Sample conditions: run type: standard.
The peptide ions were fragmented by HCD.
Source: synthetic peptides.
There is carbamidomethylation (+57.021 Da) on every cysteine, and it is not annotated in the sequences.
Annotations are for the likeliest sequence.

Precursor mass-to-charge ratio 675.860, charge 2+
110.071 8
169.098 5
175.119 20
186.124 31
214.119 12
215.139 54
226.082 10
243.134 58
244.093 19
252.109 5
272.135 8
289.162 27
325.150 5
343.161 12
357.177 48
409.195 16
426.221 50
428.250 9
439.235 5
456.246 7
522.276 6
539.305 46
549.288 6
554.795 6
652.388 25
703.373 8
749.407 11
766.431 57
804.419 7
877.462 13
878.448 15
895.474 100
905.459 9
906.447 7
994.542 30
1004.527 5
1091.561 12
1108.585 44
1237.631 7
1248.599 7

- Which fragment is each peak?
  175.119 y1, 289.162 y2, 426.221 y3, 539.305 y4, 652.388 y5, 766.431 y6, 895.474 y7, 994.542 y8, 1108.585 y9, 554.795 y9²⁺, 1237.631 y10, 243.134 b2, 357.177 b3, 456.246 b4, 272.135 y2-NH3, 409.195 y3-NH3, 522.276 y4-NH3, 749.407 y6-NH3, 877.462 y7-H2O, 878.448 y7-NH3, 439.235 y7-H2O²⁺, 1091.561 y9-NH3, 215.139 a2, 428.250 a4, 186.124 int NV-CO, 214.119 int NV, 226.082 int EN-H2O, 244.093 int EN, 252.109 int HN, 325.150 int ENV-H2O, 343.161 int ENV, 110.071 immonium H

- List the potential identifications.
  LENVENLLHNR
ID confidence: 0.99

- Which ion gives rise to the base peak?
  The peak at m/z 895.474 is the ion y7, which here means the last 7 residues (ENLLHNR), charge 1+.

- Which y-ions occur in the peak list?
  y1, y2, y3, y4, y5, y6, y7, y8, y9 and y10.

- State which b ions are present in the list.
  b2, b3 and b4.